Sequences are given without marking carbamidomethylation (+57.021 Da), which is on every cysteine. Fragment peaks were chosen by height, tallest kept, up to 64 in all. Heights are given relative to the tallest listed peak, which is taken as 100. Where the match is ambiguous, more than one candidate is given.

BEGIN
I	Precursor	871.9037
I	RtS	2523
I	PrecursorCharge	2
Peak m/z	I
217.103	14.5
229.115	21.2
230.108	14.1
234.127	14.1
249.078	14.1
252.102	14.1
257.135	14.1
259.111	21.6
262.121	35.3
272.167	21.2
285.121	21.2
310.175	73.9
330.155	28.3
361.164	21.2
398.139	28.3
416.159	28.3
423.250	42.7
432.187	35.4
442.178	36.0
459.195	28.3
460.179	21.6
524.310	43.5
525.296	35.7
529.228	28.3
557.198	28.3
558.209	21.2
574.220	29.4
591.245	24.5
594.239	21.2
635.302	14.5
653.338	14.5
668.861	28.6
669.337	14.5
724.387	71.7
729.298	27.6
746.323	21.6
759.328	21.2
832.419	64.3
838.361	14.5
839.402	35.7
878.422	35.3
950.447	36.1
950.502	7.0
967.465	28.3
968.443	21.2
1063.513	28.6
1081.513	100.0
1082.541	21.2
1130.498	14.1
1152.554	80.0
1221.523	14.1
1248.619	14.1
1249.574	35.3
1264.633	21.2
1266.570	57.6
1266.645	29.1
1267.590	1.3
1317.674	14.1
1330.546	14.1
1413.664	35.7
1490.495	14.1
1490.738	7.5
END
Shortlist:
1. ASGNFNANQDAETLYK (99%)
Mods: none
Molecular formula: C74H111N21O28
Precursor error: +1.2 ppm
Explained intensity: 39%
Observed mass: 1741.793 Da
Stretches of unproven order: A1-N4, F5-N6, T13-L14, Y15-K16
Peak annotations:
| m/z | ion |
|---|---|
| 310.175 | y2 |
| 459.195 | b5-H2O |
| 460.179 | b5-NH3 |
| 524.310 | y4 |
| 574.220 | b6-NH3 |
| 591.245 | b6 |
| 653.338 | y5 |
| 724.387 | y6 |
| 839.402 | y7 |
| 950.447 | y8-NH3 |
| 967.465 | y8 |
| 1063.513 | y9-H2O |
| 1081.513 | y9 |
| 1152.554 | y10 |
| 1249.574 | y11-NH3 |
| 1413.664 | y12 |

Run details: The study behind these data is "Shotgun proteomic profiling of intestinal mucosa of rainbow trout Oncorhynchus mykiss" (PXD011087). Sampled organism(s): Oncorhynchus mykiss. Experimental condition: material: posterior intestinal mucosa; treatment: Yersinia ruckeri biotype 2 (A7959-11) bath exposure; time: 3 days post exposure; extract: FASP tryptic digest. Enzyme: trypsin. The instrument used was TripleTOF 5600.